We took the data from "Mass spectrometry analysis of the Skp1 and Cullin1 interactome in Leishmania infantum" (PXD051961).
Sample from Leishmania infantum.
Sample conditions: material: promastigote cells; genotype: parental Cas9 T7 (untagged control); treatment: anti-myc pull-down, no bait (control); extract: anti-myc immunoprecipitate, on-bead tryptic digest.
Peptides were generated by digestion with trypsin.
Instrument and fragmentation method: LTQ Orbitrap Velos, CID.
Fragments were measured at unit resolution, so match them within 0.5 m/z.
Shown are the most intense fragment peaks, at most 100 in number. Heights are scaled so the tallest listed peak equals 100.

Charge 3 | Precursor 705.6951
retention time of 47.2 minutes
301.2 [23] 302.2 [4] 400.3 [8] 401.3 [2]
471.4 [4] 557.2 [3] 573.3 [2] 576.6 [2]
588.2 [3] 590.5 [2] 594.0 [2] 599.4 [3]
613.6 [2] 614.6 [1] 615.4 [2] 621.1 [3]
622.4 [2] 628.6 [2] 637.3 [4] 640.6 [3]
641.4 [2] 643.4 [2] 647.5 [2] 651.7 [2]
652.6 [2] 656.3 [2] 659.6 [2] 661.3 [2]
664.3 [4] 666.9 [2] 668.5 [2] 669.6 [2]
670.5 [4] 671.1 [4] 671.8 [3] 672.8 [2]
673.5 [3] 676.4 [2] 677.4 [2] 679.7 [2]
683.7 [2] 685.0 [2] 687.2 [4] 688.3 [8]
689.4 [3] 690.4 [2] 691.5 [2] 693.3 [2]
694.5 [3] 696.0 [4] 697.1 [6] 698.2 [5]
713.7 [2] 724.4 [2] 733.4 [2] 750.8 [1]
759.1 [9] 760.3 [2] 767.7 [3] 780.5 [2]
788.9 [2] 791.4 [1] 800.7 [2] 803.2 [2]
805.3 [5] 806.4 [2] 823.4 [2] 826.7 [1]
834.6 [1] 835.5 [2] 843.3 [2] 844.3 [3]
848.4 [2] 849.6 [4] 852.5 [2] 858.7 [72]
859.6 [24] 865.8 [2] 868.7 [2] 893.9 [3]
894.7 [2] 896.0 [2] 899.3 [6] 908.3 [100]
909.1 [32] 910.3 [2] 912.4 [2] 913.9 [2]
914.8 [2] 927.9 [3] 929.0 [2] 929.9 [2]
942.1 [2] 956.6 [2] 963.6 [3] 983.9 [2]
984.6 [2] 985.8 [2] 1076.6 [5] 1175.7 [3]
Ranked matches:
#1 ADSC(cam)ELESAIVELVQAVPGK 90%
PTMs: carbamidomethylation on C4
Chemical formula: C90H151N23O33S
Calculated mass: 2114.0565 Da
Intensity explained: 47%
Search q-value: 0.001
Precursor neutral mass: 2114.063 Da
Order taken from the database: A1-L6, S8-I10, E12-V14, P18-K20
Annotated peaks: y3+ = 301.2, y4+ = 400.3, y5+ = 471.4, y6+ = 599.4, b6+ = 676.4, b7+ = 805.3, b10+ = 1076.6, b11+ = 1175.7, b14++ = 759.1, b16++ = 858.7, b17++ = 908.3, y4+ 13C = 401.3, b7+ 13C = 806.4